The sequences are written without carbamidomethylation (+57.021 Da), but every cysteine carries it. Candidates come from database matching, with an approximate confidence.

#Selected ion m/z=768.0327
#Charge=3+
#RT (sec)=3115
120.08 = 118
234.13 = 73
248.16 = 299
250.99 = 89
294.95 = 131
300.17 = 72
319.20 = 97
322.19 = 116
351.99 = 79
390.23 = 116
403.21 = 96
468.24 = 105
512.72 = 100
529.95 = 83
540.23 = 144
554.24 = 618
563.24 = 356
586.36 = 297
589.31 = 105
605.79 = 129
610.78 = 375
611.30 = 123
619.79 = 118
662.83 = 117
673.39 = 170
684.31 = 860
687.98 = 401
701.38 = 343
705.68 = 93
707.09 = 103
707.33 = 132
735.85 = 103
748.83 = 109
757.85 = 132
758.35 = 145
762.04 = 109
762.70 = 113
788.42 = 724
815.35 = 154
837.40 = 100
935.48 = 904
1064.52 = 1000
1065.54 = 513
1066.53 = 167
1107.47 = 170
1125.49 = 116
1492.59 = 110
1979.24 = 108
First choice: PHNPAMGGDFTLEFDSPVAATK
Reliability: 90%
Mods: none
Formula: C102H152N26O33S
Share of listed intensity explained: 66%
Measured neutral mass: 2301.076 Da
Order taken from the database: P1-F10, P17-V18, T21-K22
Fragment matches: {"120.08": "imm. F", "248.16": "y(2)", "319.20": "y(3)", "390.23": "y(4)", "468.24": "y(9)^2", "512.72": "b(10)^2", "554.24": "b(11)-H2O^2", "563.24": "b(11)^2", "586.36": "y(6)", "589.31": "y(11)^2", "610.78": "b(12)-H2O^2", "619.79": "b(12)^2", "673.39": "y(7)", "684.31": "b(13)^2", "748.83": "b(14)-H2O^2", "757.85": "b(14)^2", "758.35": "b(14)^2 iso1", "788.42": "y(8)", "815.35": "b(15)^2", "935.48": "y(9)", "1064.52": "y(10)", "1107.47": "b(11)-H2O", "1125.49": "b(11)"}

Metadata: Sampled organism(s): Homo sapiens. Dissociation method: HCD.